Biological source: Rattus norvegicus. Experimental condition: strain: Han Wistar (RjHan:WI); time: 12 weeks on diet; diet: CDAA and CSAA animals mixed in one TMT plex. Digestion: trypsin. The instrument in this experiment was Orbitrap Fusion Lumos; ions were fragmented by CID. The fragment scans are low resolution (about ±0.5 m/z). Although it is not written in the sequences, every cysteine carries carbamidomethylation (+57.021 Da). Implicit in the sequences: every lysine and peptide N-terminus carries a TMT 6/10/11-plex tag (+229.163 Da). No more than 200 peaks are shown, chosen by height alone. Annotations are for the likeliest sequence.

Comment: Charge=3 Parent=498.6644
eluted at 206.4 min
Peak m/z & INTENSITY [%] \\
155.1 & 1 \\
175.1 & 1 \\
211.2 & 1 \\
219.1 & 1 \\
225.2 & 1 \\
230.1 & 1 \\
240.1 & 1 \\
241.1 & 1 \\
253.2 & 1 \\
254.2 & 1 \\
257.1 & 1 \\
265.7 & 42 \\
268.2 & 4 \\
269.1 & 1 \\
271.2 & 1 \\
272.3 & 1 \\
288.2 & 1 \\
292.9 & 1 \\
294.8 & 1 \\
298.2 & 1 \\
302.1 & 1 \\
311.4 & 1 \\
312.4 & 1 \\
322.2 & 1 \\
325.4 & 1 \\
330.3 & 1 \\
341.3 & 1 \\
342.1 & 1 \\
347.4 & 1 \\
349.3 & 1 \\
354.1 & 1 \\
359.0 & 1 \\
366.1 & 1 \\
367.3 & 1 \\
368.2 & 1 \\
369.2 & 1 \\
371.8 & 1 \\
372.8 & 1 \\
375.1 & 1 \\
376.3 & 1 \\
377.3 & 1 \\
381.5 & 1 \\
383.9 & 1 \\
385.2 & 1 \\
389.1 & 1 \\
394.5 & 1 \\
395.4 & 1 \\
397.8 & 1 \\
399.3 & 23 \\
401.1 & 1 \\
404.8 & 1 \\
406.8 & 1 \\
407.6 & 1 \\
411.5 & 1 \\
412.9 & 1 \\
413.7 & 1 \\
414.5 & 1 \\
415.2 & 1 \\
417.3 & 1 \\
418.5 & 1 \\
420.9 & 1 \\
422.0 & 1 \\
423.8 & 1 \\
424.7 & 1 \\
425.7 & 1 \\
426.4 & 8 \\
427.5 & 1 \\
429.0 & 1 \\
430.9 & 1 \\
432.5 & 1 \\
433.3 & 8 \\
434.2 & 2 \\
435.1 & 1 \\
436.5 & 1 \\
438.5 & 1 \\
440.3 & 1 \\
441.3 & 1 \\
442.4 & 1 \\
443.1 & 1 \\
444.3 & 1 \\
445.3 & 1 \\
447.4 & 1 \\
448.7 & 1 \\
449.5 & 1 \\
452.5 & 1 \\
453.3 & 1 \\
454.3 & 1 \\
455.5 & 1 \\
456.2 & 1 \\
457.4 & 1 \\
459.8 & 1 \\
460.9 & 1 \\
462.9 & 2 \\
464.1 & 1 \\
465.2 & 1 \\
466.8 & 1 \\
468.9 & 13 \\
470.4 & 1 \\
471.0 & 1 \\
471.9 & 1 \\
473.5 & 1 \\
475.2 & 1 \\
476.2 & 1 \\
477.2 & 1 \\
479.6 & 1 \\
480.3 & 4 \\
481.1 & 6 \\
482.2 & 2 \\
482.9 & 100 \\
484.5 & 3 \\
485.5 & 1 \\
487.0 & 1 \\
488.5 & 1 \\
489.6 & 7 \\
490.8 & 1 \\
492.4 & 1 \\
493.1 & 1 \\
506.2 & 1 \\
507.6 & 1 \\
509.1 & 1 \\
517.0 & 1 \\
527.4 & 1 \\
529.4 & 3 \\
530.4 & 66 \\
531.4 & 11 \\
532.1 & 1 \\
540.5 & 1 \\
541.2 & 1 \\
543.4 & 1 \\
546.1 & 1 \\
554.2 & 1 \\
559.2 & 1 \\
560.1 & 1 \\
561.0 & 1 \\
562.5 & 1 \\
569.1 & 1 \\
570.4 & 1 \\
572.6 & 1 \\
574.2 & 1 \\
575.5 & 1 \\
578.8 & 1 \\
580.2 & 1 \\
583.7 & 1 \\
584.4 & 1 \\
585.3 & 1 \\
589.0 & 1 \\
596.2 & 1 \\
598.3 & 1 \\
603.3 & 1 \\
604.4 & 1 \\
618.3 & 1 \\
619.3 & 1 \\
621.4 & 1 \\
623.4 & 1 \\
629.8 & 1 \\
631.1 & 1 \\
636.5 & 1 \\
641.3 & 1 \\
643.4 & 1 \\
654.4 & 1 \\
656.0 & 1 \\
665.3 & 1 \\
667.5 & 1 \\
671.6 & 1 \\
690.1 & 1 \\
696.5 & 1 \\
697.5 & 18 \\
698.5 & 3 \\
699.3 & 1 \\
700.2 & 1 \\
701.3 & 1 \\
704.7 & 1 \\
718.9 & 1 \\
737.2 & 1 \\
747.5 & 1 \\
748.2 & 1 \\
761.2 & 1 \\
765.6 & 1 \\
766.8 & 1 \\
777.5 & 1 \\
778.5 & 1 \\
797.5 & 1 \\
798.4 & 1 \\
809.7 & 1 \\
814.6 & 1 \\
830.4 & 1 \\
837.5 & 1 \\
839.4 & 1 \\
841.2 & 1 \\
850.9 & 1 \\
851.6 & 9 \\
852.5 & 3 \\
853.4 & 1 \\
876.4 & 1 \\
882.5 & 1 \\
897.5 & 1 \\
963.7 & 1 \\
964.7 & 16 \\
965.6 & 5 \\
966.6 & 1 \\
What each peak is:
y2: 433.3
y3: 530.4
y3^2: 265.7
y6^2: 399.3
b4: 697.5
b6: 851.6
b6^2: 426.4
b7: 964.7
b7^2: 482.9
y2 13C: 434.2
b4 13C: 698.5
b6 13C: 852.5
b7 13C: 965.6
Sequence: LLQIPGLPGK
Certainty: near certain
Modified residues: only the fixed ones
Chemical formula: C65[13C]8H126N14[15N]2O16
Explained intensity: 72%
Observed mass: 1492.971 Da
Specificity: one end was not made by the enzyme